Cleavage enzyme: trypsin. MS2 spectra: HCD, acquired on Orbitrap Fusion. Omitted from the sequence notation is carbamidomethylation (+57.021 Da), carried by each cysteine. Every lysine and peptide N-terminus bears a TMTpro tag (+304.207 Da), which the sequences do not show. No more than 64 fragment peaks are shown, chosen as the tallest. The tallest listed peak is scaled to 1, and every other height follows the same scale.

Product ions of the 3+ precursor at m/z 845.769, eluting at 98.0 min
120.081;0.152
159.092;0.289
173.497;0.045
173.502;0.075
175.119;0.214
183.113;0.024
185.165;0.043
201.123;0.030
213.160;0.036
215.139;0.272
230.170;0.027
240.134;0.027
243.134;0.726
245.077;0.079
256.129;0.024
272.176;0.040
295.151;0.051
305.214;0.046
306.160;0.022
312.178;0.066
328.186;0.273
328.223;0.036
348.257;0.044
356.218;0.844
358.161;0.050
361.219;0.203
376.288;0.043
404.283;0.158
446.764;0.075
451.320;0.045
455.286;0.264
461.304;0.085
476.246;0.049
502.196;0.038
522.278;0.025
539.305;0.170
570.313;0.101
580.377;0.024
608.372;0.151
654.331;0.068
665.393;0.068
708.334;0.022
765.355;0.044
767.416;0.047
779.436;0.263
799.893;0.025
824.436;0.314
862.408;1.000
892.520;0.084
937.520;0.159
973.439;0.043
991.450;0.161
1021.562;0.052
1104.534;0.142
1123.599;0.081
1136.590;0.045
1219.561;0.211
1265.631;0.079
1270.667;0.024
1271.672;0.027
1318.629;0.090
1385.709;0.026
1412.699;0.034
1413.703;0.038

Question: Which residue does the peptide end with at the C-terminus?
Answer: Arginine [R].

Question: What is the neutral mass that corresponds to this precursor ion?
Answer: The calculation (m/z − 1.00728) × 3 returns 2534.285 Da.

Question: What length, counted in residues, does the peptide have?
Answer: 19 amino acid residues.

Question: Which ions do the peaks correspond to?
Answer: 120.081 (imm. F), 159.092 (imm. W), 175.119 (y1), 295.151 (y2-NH3), 305.214 (intact tag), 312.178 (y2), 358.161 (internal-LED), 376.288 (a1), 404.283 (b1), 461.304 (b2), 522.278 (y4-NH3), 539.305 (y4), 580.377 (a3), 608.372 (b3), 654.331 (y5), 665.393 (b4), 767.416 (y6), 779.436 (b5), 824.436 (y7), 892.520 (b6), 937.520 (y8), 1021.562 (b7), 1123.599 (y9), 1136.590 (b8), 1265.631 (b9), 1270.667 (y10), 1271.672 (y10 iso1), 1412.699 (b10), 1413.703 (b10 iso1)

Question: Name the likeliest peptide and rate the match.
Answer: VGFGNLEDEFWLGLDNIHR - secure

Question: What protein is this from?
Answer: Tenascin-R (Tnr, F1LQ63), residues 1199 to 1217.

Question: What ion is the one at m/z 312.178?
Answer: m/z 312.178, ion y2, the last 2 residues (HR), charge 1+.

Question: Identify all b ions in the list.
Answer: b1, b2, b3, b4, b5, b6, b7, b8, b9 and b10.

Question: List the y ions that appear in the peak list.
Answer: y1, y2, y4, y5, y6, y7, y8, y9 and y10.